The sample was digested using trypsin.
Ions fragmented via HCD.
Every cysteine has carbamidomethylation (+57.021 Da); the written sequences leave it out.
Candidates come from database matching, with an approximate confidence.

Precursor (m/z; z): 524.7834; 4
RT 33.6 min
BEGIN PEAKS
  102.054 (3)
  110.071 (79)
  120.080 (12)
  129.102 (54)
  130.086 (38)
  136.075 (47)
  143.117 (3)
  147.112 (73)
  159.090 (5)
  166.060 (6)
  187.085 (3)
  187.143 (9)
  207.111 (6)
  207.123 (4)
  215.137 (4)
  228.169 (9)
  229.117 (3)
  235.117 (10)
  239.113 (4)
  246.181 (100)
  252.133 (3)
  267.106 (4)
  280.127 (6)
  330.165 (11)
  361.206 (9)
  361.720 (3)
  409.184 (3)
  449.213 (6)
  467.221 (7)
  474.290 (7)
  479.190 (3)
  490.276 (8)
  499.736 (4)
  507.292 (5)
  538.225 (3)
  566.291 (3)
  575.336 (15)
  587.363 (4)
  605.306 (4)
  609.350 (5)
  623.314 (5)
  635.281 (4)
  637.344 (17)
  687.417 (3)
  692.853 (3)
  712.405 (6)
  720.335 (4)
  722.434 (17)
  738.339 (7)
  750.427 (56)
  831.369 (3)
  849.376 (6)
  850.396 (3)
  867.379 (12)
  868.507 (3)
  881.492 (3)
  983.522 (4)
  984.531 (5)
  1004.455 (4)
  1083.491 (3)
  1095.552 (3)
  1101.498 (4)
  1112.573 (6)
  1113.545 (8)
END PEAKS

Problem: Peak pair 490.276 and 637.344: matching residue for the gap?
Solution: Observed 147.068, residue mass 147.068, matched to phenylalanine (F).

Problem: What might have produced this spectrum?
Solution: YAVRFIPHEN[Deamidated]GVHTIDVK 95%

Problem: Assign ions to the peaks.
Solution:
m/z 102.05: Imm-E
m/z 110.07: Imm-H
m/z 120.08: Imm-F
m/z 129.10: y1-H2O
m/z 130.09: y1-NH3
m/z 136.08: Imm-Y
m/z 147.11: y1
m/z 187.14: int TI-CO
m/z 207.11: a2
m/z 207.12: int PH-CO
m/z 215.14: int TI
m/z 228.17: y2-H2O
m/z 229.12: int ID
m/z 235.12: int PH
m/z 239.11: int HT
m/z 246.18: y2
m/z 267.11: int HE
m/z 330.17: int TID
m/z 361.21: y3
m/z 409.18: int N[Deamidated]GVH
m/z 467.22: int HTID
m/z 474.29: y4
m/z 479.19: int PHEN[Deamidated]
m/z 490.28: b4
m/z 575.34: y5
m/z 609.35: a5
m/z 635.28: int PHEN[Deamidated]GV
m/z 637.34: b5
m/z 692.85: b12 2+
m/z 712.41: y6
m/z 722.43: a6
m/z 750.43: b6
m/z 983.52: y9
m/z 984.53: b8

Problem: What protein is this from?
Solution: Filamin-B (FLNB, O75369), residues 2343 to 2360.

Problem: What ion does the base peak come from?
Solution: Ion: y2. m/z: 246.181. Corresponds to the last 2 residues (VK), charge 1+.